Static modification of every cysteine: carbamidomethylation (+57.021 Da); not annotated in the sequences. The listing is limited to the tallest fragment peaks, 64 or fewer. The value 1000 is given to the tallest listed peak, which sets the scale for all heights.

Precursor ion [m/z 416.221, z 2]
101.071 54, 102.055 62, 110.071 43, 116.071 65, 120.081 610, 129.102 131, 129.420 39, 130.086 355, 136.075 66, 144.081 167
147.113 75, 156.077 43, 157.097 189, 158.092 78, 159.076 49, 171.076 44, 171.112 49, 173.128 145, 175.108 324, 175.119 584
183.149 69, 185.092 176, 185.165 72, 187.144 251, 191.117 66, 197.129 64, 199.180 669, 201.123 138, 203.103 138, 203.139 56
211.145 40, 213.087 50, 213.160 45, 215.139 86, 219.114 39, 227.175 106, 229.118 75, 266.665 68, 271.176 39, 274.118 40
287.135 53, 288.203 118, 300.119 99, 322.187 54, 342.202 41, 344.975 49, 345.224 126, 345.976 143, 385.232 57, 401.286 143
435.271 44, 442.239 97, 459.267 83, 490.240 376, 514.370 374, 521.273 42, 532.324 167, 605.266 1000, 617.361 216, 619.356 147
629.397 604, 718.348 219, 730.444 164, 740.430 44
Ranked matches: {"DPSPLFR": "98%"}
Modified residues: none; Elemental formula: C38H58N10O11; Calculated mass: 830.4287 Da; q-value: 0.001; Measured neutral mass: 830.427 Da
Peaks accounted for:
101.071 54 <none>, 102.055 62 <none>, 110.071 43 <none>, 116.071 65 <none>, 120.081 610 <immonium F>, 129.102 131 <none>, 129.420 39 <none>, 130.086 355 <none>, 136.075 66 <none>, 144.081 167 <none>
147.113 75 <none>, 156.077 43 <none>, 157.097 189 <none>, 158.092 78 <y1-NH3>, 159.076 49 <none>, 171.076 44 <none>, 171.112 49 <none>, 173.128 145 <none>, 175.108 324 <none>, 175.119 584 <y1>
183.149 69 <none>, 185.092 176 <a2>, 185.165 72 <none>, 187.144 251 <none>, 191.117 66 <none>, 197.129 64 <none>, 199.180 669 <none>, 201.123 138 <none>, 203.103 138 <none>, 203.139 56 <none>
211.145 40 <none>, 213.087 50 <b2>, 213.160 45 <none>, 215.139 86 <none>, 219.114 39 <none>, 227.175 106 <none>, 229.118 75 <none>, 266.665 68 <y4(2+)>, 271.176 39 <none>, 274.118 40 <none>
287.135 53 <none>, 288.203 118 <none>, 300.119 99 <b3>, 322.187 54 <y2>, 342.202 41 <none>, 344.975 49 <none>, 345.224 126 <none>, 345.976 143 <none>, 385.232 57 <none>, 401.286 143 <none>
435.271 44 <y3>, 442.239 97 <none>, 459.267 83 <none>, 490.240 376 <none>, 514.370 374 <none>, 521.273 42 <none>, 532.324 167 <y4>, 605.266 1000 <none>, 617.361 216 <none>, 619.356 147 <y5>
629.397 604 <none>, 718.348 219 <none>, 730.444 164 <none>, 740.430 44 <none>

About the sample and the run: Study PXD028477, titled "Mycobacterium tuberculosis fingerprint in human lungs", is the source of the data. Species listed for the study: Homo sapiens and Mycobacterium tuberculosis H37Rv. Experimental condition: material: exhaled breath condensate; extract: total protein, trypsin digest. Enzymatic digestion was performed using trypsin. Acquisition instrument: Q Exactive HF-X.